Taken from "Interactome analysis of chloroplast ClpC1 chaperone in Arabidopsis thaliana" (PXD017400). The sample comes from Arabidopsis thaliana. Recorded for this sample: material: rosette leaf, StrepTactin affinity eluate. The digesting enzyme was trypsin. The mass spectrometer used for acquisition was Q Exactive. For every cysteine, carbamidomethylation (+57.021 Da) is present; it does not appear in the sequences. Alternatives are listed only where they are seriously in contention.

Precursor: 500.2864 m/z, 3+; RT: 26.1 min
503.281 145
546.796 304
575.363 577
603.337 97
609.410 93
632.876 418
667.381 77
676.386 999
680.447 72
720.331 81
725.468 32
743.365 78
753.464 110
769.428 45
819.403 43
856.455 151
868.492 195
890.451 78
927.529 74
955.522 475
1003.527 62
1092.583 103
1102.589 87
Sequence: FSDVRDVALVHIK - 99%
Precursor error: +4.7 ppm
Matched intensity: 59%
Bonds covered: 8 of 12
Residues the ladder does not order: V4-D6, H11-K13
Interpreted peaks: 575.363 y(10)^2+ | 609.410 y(5) | 632.876 y(11)^2+ | 667.381 y(12)-H2O^2+ | 676.386 y(12)^2+ | 680.447 y(6) | 720.331 b(6) | 819.403 b(7) | 890.451 b(8) | 1003.527 b(9) | 1102.589 b(10)